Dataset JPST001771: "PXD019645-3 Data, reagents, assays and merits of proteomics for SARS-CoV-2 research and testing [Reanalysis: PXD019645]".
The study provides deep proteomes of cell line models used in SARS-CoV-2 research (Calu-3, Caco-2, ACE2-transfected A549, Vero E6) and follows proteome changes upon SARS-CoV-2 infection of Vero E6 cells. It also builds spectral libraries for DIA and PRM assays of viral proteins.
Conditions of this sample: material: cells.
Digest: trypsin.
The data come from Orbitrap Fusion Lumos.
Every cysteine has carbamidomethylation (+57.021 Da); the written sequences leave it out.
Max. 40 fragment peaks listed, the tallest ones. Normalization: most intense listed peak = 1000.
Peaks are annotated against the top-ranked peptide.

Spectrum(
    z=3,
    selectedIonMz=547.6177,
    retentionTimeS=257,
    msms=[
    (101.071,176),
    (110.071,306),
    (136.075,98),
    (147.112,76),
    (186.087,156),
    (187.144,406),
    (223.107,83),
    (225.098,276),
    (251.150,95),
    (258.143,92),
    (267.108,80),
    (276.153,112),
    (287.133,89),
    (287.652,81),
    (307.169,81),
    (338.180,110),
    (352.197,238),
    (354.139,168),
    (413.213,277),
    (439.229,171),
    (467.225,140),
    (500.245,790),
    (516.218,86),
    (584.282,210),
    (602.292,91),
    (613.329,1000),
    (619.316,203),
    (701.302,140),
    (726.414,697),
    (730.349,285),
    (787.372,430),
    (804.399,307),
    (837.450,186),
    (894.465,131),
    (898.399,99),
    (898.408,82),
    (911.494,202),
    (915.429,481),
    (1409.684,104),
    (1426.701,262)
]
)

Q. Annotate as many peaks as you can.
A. 101.071 = Q immonium | 110.071 = H immonium | 136.075 = Y immonium | 147.112 = y1 | 186.087 = int(QG) | 187.144 = a2 | 225.098 = int(HS) | 251.150 = int(IH) | 258.143 = y2-18 | 267.108 = int(HE) | 276.153 = y2 | 307.169 = y5^2 | 338.180 = int(IHS) | 352.197 = b3 | 354.139 = int(SHE) | 413.213 = y3 | 439.229 = b4 | 467.225 = int(ISHE) | 500.245 = y4 | 516.218 = int(HSYQ) | 584.282 = b5-18 | 602.292 = b5 | 613.329 = y5 | 726.414 = y6 | 730.349 = b6 | 787.372 = b7 | 837.450 = y7-17 | 894.465 = y8-17 | 898.408 = b8-17 | 911.494 = y8 | 915.429 = b8 | 1409.684 = y12-17 | 1426.701 = y12

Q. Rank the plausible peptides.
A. TIHSYQGQIISHEK (confident, 99%)

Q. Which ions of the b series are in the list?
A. b3, b4, b5, b6, b7 and b8.

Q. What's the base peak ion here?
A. m/z 613.329 corresponds to y5, i.e. the last 5 residues (ISHEK), charge 1+.

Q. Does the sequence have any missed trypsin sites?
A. Zero missed sites.

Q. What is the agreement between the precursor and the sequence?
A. The computed m/z is 547.6179; the error is therefore -0.3 ppm.